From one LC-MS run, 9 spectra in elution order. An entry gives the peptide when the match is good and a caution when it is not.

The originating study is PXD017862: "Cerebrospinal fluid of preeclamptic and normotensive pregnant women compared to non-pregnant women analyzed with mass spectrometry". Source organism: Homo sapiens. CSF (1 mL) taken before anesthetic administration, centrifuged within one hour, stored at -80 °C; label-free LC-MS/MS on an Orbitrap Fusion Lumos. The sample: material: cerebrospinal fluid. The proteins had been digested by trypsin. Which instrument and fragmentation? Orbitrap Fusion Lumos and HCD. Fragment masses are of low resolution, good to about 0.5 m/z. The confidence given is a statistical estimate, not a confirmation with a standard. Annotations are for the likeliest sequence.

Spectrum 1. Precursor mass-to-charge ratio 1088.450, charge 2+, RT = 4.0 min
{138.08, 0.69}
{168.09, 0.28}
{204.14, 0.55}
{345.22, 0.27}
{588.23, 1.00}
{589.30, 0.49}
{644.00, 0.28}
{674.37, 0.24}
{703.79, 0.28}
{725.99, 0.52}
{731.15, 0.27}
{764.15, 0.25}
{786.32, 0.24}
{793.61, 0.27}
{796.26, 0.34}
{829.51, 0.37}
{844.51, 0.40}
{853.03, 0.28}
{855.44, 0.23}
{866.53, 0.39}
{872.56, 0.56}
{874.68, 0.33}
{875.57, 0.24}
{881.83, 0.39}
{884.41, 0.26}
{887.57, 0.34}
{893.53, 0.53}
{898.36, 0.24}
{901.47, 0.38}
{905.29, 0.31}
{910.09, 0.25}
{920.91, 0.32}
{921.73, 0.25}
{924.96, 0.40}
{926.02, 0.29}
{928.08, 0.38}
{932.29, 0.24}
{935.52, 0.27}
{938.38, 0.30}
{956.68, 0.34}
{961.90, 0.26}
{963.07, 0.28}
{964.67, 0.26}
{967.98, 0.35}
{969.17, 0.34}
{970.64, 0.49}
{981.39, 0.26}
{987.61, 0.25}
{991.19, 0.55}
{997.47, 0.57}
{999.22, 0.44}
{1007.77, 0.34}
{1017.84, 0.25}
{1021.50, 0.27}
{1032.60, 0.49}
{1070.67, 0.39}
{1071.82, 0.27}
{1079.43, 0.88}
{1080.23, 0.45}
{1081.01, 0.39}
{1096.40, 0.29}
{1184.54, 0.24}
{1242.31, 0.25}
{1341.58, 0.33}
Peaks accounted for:
345.22	y3-H2O
829.51	y15 2+
935.52	b9
1184.54	y10
Possible peptides:
* SSQESGEETGSQENHPQ(deam)ESK (20%)
* SSQ(deam)ESGEETGSQENHPQESK (5%)
These differ only in where the modification sits.
Neutral mass: 2174.885 Da

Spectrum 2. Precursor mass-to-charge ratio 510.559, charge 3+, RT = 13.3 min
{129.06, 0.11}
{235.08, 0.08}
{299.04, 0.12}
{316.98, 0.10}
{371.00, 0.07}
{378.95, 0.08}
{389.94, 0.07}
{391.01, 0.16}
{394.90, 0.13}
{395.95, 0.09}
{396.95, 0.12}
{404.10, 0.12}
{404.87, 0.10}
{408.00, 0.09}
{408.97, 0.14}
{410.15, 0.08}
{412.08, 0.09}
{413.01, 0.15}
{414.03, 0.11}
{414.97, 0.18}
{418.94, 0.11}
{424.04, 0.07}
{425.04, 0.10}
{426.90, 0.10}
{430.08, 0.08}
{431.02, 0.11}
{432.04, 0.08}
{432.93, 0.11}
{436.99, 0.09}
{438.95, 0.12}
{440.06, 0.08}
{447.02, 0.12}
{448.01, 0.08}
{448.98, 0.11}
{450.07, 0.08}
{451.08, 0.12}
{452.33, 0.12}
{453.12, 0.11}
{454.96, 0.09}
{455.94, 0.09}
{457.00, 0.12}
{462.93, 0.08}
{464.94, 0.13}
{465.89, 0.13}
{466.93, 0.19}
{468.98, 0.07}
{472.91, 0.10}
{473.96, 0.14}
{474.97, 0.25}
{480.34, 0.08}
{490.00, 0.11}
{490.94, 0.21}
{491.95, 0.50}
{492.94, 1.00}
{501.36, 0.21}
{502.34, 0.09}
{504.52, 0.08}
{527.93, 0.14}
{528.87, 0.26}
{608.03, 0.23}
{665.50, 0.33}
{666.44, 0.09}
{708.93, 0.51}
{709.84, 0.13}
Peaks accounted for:
404.10	y4
608.03	y11 2+
665.50	y12 2+
708.93	y13 2+
Possible peptides:
* LSDSGRYDCEAASR (45%)
Neutral mass: 1528.655 Da

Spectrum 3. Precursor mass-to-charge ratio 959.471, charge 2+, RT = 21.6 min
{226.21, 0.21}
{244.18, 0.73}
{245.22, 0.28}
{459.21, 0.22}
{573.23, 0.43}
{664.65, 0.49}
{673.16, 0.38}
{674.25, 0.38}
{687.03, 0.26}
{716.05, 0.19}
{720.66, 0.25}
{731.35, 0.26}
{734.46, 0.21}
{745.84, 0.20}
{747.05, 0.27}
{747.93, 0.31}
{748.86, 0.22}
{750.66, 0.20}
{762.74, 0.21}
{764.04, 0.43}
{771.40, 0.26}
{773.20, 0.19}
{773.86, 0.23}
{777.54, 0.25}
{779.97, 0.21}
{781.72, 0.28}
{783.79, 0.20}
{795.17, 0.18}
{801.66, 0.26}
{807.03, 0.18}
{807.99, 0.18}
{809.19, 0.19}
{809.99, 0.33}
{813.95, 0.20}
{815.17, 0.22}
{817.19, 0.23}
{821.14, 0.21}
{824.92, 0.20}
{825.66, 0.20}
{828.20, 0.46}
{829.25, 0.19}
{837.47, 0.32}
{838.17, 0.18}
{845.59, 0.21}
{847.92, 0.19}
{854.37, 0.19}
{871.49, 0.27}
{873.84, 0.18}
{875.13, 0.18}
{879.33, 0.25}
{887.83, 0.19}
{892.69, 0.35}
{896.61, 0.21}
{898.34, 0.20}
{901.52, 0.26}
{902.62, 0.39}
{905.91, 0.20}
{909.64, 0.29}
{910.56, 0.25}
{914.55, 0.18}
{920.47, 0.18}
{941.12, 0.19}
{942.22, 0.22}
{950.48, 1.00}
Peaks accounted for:
226.21	y2-H2O
244.18	y2
459.21	y4
673.16	y6 or b11 2+
795.17	b6
901.52	y15 2+
909.64	y8
Possible peptides:
* DEYAC(cam)RVNHVTLSQPK with an M+1 precursor (98%)
Modified residues: carbamidomethylation on C5 | Bonds covered: 5 of 15 | Neutral mass: 1916.927 Da (M+1 peak)

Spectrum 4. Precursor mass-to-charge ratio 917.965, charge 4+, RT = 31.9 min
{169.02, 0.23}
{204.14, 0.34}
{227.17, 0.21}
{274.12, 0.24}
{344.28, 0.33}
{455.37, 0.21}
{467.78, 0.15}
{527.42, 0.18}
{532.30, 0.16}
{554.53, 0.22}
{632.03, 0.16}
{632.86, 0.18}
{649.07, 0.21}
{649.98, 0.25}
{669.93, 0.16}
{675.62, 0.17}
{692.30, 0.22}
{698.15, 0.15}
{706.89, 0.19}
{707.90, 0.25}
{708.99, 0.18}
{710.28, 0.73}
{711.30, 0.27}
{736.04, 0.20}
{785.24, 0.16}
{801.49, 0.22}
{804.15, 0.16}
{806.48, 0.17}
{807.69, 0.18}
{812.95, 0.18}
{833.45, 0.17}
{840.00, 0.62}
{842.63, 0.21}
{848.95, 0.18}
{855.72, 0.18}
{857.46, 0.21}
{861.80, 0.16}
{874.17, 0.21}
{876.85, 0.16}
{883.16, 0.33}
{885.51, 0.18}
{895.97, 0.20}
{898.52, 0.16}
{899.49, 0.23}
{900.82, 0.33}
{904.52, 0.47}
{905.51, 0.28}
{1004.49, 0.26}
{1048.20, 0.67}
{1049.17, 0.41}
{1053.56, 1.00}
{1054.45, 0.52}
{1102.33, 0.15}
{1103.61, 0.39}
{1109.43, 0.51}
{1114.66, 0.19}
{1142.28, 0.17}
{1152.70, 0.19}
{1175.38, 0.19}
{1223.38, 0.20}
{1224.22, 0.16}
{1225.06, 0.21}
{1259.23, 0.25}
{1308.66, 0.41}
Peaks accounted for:
204.14	y3 2+
467.78	y8 2+
527.42	b9 2+
669.93	b12 2+
840.00	b15-H2O 2+ or b21-H2O 3+
848.95	b15 2+ or y14 2+
1053.56	b9
1054.45	b9 isotope
1109.43	y18 2+
1142.28	b19 2+
1259.23	b21-H2O 2+
1308.66	y22 2+
Possible peptides:
* KQ(deam)LKTLVQLPTSNMLLYYFDHEAPFGPEEMK (15%)
* KQLKTLVQ(deam)LPTSNMLLYYFDHEAPFGPEEMK (10%)
These differ only in where the modification sits.
Neutral mass: 3667.831 Da

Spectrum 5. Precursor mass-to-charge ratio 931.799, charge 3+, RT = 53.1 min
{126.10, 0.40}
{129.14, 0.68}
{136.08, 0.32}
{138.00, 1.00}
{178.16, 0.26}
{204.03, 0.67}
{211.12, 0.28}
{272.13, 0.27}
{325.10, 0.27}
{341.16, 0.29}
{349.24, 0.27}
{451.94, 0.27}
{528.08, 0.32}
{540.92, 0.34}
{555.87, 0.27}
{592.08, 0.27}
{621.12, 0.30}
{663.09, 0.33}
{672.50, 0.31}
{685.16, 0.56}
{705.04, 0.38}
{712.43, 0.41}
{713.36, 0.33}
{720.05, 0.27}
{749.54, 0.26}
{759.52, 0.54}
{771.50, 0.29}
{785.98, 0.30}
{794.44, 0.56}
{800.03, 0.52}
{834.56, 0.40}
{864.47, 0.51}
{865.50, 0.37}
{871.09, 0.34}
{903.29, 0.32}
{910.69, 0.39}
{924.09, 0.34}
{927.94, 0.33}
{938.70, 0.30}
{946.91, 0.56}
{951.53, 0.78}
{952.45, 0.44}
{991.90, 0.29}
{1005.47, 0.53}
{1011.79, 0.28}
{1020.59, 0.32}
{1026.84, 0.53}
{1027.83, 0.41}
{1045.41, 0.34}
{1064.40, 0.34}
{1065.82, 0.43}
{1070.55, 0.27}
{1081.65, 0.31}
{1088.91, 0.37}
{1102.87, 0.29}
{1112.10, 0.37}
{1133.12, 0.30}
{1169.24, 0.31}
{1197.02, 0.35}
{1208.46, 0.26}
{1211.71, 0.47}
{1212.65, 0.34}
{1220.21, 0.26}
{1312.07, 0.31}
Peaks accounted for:
663.09	y13 2+
771.50	y15 2+
800.03	y16 2+
1064.40	y21 2+
1088.91	b23 2+
Possible peptides:
* LLTGAGGPWGPMGGGC(cam)C(cam)PPAIPATTAGLR (25%)
Neutral mass: 2792.375 Da

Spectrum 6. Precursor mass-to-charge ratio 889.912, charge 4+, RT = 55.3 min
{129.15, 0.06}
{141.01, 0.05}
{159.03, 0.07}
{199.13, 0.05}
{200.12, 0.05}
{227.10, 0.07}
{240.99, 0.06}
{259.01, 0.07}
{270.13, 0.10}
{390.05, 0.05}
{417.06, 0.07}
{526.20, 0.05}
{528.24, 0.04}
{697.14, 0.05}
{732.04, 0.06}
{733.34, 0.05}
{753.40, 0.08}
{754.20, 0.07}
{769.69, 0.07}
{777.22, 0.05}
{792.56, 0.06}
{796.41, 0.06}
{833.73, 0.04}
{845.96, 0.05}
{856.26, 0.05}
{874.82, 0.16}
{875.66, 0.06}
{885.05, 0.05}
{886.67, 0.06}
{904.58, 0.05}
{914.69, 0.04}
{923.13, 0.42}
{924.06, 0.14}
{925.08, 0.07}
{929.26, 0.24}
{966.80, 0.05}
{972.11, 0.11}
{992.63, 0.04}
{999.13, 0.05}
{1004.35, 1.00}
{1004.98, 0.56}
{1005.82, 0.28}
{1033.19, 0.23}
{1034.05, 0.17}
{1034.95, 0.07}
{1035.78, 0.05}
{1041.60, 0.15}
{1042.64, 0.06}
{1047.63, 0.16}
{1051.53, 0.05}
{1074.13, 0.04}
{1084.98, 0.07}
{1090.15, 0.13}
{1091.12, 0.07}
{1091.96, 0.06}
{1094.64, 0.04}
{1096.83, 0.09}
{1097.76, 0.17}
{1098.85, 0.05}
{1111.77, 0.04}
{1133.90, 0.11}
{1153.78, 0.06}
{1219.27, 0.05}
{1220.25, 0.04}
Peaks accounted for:
141.01	b2-H2O
270.13	b3-H2O
417.06	b4
528.24	b5-H2O
796.41	y12 2+
845.96	y13 2+
874.82	y22 3+ or y14 2+
923.13	y15 2+
929.26	y23 3+
972.11	y24 3+
1004.98	y16 2+
1033.19	y17 2+
1041.60	y26-H2O 3+ or y26-NH3 3+
1051.53	y7
1090.15	y27 3+
1096.83	y18 2+
1153.78	y19 2+
Possible peptides:
* ASEEEPEYGEEIKGYPGVQAPEDLEWERYR with an M+1 precursor (99%)
Modified residues: none | Bonds covered: 12 of 29 | Neutral mass: 3555.619 Da (M+1 peak)

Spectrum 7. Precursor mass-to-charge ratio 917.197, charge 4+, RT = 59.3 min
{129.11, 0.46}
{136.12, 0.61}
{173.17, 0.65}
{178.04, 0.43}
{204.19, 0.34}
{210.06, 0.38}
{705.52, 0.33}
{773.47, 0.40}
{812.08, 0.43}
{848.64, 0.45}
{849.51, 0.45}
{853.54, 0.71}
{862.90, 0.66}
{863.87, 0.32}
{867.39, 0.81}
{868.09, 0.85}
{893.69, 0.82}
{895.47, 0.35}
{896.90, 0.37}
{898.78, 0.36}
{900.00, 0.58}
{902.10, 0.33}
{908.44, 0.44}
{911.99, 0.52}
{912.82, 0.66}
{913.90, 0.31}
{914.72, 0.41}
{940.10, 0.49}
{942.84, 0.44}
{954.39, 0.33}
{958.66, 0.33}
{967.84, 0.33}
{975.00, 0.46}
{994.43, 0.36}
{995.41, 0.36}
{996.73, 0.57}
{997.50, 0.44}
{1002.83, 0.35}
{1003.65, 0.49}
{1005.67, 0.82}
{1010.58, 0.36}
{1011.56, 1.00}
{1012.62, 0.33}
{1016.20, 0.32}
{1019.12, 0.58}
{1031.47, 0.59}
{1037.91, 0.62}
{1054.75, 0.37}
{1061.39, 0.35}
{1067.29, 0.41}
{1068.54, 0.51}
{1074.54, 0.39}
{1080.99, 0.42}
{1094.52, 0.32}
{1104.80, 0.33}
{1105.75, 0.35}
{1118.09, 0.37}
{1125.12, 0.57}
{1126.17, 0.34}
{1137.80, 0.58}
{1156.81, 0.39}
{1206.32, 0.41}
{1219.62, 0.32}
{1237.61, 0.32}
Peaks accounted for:
129.11	y1-H2O
136.12	imm. Y
173.17	a2
773.47	y7
893.69	y24 3+
942.84	y17 2+
1011.56	y18 2+
1074.54	y10
1104.80	y31 3+
1206.32	y21 2+
1237.61	y11
Possible peptides:
* SLGPNSCSANGPGLYLIHGPNLYCYSDVEKLNAAK (90%)
Modified residues: none | Bonds covered: 8 of 34 | Neutral mass: 3664.759 Da

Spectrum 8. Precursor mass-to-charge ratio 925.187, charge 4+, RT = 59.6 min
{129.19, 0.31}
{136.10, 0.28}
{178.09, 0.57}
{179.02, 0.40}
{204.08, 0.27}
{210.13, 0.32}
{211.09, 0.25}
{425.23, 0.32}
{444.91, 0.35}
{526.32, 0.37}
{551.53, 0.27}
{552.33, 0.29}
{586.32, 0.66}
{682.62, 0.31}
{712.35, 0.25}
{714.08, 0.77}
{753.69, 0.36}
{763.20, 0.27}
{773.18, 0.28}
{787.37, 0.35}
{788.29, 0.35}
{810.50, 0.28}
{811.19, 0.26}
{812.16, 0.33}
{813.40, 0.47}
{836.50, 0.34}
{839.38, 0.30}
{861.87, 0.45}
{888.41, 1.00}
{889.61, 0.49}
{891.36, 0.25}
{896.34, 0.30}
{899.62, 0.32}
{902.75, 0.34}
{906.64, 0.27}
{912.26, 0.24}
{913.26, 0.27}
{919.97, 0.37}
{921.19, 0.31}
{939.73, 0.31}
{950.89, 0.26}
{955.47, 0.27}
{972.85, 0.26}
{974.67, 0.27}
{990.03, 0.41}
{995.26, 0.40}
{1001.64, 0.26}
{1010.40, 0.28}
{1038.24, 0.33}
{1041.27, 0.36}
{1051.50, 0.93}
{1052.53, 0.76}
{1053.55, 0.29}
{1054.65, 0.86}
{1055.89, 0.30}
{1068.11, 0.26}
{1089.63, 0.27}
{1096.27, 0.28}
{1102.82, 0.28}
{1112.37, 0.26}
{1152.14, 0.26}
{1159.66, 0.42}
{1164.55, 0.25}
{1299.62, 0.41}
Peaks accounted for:
129.19	y1-H2O
136.10	imm. Y
204.08	y2
444.91	y8 2+
526.32	y9 2+
682.62	b13 2+
712.35	b7-H2O
773.18	b21 3+ or y7-H2O
787.37	b15 2+
888.41	y8
990.03	b18 2+ or y26 3+
1051.50	y9
1052.53	y9 isotope
1102.82	b20 2+
1164.55	y10
Possible peptides:
* YGHGVSEEDKGFGPIFEEQPIN(deam)TIYPEESLEGK with an M+1 precursor (55%)
* YGHGVSEEDKGFGPIFEEQ(deam)PINTIYPEESLEGK with an M+1 precursor (35%)
Neutral mass: 3696.719 Da (M+1 peak)

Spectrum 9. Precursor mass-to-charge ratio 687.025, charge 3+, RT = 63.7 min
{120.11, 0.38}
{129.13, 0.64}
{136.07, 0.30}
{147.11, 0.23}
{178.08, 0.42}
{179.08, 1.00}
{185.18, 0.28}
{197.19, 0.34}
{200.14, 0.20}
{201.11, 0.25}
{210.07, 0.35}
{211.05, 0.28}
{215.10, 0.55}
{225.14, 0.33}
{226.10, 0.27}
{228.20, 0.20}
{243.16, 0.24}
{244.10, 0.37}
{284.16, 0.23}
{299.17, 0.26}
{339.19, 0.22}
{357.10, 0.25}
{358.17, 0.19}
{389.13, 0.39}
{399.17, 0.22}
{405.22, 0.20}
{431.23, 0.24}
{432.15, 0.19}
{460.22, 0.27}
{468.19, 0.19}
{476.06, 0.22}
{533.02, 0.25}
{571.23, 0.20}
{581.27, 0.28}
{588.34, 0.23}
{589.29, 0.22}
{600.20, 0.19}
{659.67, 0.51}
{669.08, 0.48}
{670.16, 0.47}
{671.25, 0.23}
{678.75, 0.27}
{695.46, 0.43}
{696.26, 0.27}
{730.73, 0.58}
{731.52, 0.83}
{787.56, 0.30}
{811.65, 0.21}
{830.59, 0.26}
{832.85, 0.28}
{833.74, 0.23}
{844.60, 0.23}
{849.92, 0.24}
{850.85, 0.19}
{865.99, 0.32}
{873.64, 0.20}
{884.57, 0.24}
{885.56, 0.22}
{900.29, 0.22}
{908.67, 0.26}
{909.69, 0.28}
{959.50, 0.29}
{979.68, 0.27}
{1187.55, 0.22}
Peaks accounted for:
129.13	y1-H2O
147.11	y1
215.10	a2
225.14	b2-H2O
243.16	b2
460.22	y4
468.19	b4-H2O
571.23	a5 or y5-NH3
581.27	b5-H2O
588.34	y5
659.67	y11 2+
695.46	y12 2+
730.73	y13 2+
787.56	y14 2+
830.59	y7
844.60	y15 2+
959.50	y8
1187.55	y10
Possible peptides:
* ELENLAAMDLELQ(deam)KIAEK (95%)
Modified residues: deamidation on Q13 | Bonds covered: 12 of 17 | Neutral mass: 2058.053 Da